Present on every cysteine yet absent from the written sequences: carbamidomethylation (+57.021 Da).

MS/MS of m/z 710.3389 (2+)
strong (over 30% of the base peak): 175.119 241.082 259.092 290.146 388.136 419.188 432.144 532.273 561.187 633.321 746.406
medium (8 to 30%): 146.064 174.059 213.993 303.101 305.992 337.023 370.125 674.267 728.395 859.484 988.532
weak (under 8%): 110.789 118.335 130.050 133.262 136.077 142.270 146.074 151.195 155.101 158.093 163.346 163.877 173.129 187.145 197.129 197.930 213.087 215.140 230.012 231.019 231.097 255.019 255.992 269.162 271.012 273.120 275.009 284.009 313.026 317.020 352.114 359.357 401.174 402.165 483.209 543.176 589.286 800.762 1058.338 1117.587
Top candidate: [Acetyl]-MEEELLTIEDR
Estimated confidence: 99%
Modifications: acetylation on the N-terminus
Elemental formula: C59H98N14O24S
Precursor mass error: +2.3 ppm
From protein: Interferon-induced helicase C domain-containing protein 1 (IFIH1, Q9BYX4)
Residues: 139-149
Observed mass: 1418.663 Da
Order not fixed by the main ion series: none
Fragment ions: 175.119 (y1), 290.146 (y2), 419.188 (y3), 532.273 (y4), 633.321 (y5), 746.406 (y6), 859.484 (y7), 988.532 (y8), 174.059 (b1), 303.101 (b2), 432.144 (b3), 561.187 (b4), 674.267 (b5), 158.093 (y1-NH3), 273.120 (y2-NH3), 401.174 (y3-H2O), 402.165 (y3-NH3), 728.395 (y6-H2O), 543.176 (b4-H2O), 146.064 (a1), 187.145 (int(LT-CO)), 197.129 (int(LT-H2O)), 215.140 (int(LT)), 231.097 (int(EE-CO)), 241.082 (int(EE-H2O)), 259.092 (int(EE)), 370.125 (int(EEE-H2O)), 388.136 (int(EEE))

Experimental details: Taxon: Homo sapiens. Note that fragmentation was by HCD.